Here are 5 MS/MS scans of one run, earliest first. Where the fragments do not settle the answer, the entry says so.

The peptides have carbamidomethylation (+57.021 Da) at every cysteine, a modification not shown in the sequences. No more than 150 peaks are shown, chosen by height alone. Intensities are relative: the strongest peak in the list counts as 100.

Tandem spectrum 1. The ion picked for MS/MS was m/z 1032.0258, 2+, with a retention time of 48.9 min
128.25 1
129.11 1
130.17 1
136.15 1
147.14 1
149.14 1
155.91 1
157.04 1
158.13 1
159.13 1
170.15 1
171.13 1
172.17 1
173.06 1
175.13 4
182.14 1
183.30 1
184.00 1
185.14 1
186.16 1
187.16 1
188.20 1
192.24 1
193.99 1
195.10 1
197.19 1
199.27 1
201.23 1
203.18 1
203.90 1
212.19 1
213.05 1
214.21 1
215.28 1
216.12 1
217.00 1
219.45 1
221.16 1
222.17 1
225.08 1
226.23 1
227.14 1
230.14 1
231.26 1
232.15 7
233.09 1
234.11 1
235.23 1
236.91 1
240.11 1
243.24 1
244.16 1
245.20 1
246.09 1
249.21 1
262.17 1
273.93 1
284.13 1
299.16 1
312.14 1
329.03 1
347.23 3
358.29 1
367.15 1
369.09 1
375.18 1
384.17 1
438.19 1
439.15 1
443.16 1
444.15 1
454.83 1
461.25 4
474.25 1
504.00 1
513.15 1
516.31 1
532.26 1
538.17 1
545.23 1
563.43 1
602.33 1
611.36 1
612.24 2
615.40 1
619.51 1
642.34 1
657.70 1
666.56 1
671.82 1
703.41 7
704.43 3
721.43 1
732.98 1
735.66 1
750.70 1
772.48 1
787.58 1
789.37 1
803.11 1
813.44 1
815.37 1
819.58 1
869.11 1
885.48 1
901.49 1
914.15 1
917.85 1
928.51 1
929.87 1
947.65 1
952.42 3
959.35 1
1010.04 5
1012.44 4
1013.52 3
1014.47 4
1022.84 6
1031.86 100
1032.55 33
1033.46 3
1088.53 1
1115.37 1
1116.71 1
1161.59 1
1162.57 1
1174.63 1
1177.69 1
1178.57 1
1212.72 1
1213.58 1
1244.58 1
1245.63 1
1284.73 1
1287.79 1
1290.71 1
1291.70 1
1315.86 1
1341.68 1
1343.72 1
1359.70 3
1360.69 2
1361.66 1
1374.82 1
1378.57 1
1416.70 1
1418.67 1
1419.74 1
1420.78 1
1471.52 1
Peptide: STQLGREETLEDTGAVLSR as its M+1 isotope, probability 90%
Residues whose order the peaks leave open: S1-R6, T9-L10
Peak assignments: 703.41 -> y7, 1022.84 -> precursor-H2O²⁺, 175.13 -> y1, 704.43 -> y7 iso1, 1359.70 -> b12, 1360.69 -> b12 iso1, 901.49 -> b8, 245.20 -> y2-NH3, 358.29 -> y3-NH3, 602.33 -> y6, 158.13 -> y1-NH3, 947.65 -> y9, 1244.58 -> b11, 474.25 -> y4, 1161.59 -> y11, 262.17 -> y2, 772.48 -> b7, 375.18 -> y3, 1162.57 -> y11 iso1, 299.16 -> b3-H2O, 615.40 -> a6, 1290.71 -> y12, 1341.68 -> b12-H2O, 545.23 -> y5, 171.13 -> b2-H2O, 157.04 -> y1-H2O, 1245.63 -> b11 iso1, 1291.70 -> y12 iso1, 1419.74 -> y13

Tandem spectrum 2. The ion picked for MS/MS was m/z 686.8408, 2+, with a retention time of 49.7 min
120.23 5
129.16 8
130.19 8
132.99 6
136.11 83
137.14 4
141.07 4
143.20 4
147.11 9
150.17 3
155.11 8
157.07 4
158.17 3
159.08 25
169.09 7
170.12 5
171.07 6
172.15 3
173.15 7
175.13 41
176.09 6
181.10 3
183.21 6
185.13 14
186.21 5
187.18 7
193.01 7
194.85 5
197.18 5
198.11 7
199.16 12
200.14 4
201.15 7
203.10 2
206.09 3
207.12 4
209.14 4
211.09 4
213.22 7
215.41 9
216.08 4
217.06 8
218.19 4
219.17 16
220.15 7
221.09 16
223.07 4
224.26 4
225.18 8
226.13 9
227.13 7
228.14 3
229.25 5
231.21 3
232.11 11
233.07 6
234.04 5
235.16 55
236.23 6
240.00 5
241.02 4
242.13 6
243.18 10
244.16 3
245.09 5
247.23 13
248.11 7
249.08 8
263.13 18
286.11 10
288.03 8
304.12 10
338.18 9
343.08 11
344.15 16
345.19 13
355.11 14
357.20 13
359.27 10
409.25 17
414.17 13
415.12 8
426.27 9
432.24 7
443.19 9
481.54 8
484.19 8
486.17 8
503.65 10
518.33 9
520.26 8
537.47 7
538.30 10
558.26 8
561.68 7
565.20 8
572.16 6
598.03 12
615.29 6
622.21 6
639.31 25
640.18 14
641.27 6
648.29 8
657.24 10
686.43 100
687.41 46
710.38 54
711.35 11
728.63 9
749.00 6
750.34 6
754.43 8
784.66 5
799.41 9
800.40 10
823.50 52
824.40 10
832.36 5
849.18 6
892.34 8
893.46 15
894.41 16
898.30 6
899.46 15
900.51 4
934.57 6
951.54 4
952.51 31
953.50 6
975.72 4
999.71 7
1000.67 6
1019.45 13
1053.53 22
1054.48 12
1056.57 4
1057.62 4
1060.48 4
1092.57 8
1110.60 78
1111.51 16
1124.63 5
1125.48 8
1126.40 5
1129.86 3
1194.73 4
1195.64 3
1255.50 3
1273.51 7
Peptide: VYGTELATEAYR, probability 99%
Residues whose order the peaks leave open: none
Peak assignments: 136.11 -> Imm-Y, 1110.60 -> y10, 235.16 -> a2, 710.38 -> y6, 823.50 -> y7, 175.13 -> y1, 952.51 -> y8, 639.31 -> y5, 1053.53 -> y9, 263.13 -> b2, 409.25 -> y3, 1111.51 -> y10 iso1, 1054.48 -> y9 iso1, 711.35 -> y6 iso1, 824.40 -> y7 iso1, 538.30 -> y4, 338.18 -> y2, 520.26 -> y4-H2O, 1092.57 -> y10-H2O, 1273.51 -> y11, 953.50 -> y8 iso1, 934.57 -> y8-H2O, 245.09 -> b2-H2O

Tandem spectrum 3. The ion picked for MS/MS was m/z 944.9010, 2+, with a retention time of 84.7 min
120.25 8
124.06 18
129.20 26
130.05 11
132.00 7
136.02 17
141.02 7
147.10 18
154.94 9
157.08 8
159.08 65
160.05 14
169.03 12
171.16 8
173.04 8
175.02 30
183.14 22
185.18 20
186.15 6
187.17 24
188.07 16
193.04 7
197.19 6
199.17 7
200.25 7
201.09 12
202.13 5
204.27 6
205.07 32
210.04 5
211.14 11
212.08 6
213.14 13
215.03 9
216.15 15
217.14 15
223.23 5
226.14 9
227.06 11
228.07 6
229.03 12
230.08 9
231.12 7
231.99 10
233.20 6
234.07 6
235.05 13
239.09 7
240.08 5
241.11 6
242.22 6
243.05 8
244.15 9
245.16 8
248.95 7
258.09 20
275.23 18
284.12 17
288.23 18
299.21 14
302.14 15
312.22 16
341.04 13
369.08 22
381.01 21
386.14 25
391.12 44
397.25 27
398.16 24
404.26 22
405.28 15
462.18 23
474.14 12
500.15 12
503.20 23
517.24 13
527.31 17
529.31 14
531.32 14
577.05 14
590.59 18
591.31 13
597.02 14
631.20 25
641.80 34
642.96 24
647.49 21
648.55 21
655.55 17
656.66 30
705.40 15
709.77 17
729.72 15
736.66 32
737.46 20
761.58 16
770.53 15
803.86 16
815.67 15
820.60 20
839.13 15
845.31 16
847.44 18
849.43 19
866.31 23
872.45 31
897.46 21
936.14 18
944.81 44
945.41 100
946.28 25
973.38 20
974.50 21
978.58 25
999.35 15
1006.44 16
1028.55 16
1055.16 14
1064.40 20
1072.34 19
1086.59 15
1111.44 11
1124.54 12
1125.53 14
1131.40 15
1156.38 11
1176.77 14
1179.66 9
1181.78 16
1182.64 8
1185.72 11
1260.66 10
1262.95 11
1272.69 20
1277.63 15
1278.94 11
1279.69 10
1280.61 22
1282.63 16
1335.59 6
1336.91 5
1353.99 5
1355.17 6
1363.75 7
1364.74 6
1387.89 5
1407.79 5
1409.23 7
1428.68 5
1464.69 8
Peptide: GM(+15.99)WAM(+15.99)TDLMADMVEQK, probability 95%
Residues whose order the peaks leave open: G1-M2, L8-M12
Peak assignments: 159.08 -> Imm-W, 391.12 -> b3, 205.07 -> b2, 503.20 -> y4, 462.18 -> b4, 1280.61 -> y11, 404.26 -> y3, 1064.40 -> y9, 275.23 -> y2, 936.14 -> precursor-H2O²⁺, 147.10 -> y1, 1179.66 -> y10

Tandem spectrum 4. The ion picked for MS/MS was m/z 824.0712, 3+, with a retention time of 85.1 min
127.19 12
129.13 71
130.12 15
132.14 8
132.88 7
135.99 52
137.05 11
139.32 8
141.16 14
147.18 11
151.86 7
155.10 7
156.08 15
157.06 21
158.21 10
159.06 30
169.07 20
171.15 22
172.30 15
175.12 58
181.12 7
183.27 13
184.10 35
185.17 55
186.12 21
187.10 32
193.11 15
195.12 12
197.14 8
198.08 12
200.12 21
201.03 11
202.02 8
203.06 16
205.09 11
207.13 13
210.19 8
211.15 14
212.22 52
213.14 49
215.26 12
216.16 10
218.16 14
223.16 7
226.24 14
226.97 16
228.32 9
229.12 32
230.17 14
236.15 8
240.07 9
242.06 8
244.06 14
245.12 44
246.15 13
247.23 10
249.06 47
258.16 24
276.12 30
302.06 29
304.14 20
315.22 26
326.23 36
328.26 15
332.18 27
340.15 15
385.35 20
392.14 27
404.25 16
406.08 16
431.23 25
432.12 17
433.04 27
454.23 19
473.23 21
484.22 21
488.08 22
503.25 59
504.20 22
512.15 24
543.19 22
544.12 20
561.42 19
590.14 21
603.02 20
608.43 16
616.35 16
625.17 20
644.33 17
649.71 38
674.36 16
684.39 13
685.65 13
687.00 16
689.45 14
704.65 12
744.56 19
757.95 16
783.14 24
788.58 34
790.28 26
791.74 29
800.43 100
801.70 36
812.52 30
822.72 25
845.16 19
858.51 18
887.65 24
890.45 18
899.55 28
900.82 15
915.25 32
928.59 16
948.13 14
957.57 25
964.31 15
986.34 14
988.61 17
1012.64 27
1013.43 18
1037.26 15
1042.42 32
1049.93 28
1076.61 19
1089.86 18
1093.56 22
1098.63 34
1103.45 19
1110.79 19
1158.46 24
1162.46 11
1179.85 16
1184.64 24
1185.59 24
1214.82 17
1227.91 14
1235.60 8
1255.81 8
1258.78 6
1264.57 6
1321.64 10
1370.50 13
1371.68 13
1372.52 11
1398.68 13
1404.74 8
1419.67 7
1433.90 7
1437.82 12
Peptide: RHYSAWPVSHSDIAMMGARAAR, probability 50% / M(+15.99)KPFEEISGDEWDKLFAVNAK, probability 20% / other, probability 30%
Another sequence also explains some of the peaks.
Peak assignments under the best match: 129.13 -> a1, 175.12 -> y1, 135.99 -> Imm-Y, 229.12 -> b3²⁺ or y2-NH3, 159.06 -> Imm-W, 276.12 -> b2-H2O, 473.23 -> y4, 928.59 -> y17²⁺, 964.31 -> y18²⁺ or b17²⁺, 1162.46 -> y11

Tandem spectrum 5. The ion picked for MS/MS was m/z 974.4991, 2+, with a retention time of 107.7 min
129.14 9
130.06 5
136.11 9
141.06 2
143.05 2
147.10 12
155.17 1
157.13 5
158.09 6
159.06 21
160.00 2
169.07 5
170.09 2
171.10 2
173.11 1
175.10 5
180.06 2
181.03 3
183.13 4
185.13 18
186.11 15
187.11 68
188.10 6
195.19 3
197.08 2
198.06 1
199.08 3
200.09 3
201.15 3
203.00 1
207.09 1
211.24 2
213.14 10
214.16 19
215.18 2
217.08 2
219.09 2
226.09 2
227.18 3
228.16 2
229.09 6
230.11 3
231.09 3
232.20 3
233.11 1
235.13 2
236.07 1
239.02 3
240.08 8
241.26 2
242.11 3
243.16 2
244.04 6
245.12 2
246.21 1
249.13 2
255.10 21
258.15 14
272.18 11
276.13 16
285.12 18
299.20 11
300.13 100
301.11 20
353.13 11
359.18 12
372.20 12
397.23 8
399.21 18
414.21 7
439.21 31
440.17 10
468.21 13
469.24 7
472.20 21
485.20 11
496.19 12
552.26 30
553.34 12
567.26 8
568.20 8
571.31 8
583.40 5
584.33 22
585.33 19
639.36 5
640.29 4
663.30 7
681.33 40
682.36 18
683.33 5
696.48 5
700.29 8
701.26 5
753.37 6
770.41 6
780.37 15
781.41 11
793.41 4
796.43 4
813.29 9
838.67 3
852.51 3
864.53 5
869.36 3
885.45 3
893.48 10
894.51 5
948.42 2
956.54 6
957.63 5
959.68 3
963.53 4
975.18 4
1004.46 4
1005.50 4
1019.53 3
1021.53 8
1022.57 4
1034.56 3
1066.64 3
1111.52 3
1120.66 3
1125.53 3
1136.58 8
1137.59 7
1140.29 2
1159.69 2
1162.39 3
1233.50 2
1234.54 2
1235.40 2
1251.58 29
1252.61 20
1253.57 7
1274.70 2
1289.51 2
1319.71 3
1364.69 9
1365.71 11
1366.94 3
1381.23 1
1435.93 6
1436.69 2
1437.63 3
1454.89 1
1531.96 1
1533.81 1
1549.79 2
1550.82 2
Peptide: DALVNAIDDQLVELYEK, probability 99%
Residues whose order the peaks leave open: D1-A2, N5-A6
Peak assignments: 300.13 -> b3, 187.11 -> b2, 681.33 -> y5, 439.21 -> y3, 552.26 -> y4, 1251.58 -> y10, 584.33 -> b6, 159.06 -> a2, 1252.61 -> y10 iso1, 399.21 -> b4, 682.36 -> y5 iso1, 276.13 -> y2, 780.37 -> y6, 258.15 -> y2-H2O, 553.34 -> y4 iso1, 147.10 -> y1, 496.19 -> b5-NH3, 485.20 -> a5, 272.18 -> a3, 893.48 -> y7, 440.17 -> y3 iso1, 1364.69 -> y11, 129.14 -> y1-H2O, 136.11 -> Imm-Y, 1136.58 -> y9, 567.26 -> b6-NH3, 1021.53 -> y8, 1137.59 -> y9 iso1, 663.30 -> y5-H2O, 894.51 -> y7 iso1, 169.07 -> b2-H2O, 1022.57 -> y8 iso1

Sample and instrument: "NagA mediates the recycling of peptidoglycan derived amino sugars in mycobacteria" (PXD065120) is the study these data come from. The sample under study is from Mycolicibacterium smegmatis. Experimental condition: material: whole cells; medium: Middlebrook 7H9; time: mid-exponential phase (OD600 0.8); genotype: nagA deletion mutant. Proteins were cut into peptides with trypsin. Mass spectrometer: Orbitrap Fusion. The fragment scans are low resolution (about ±0.5 m/z).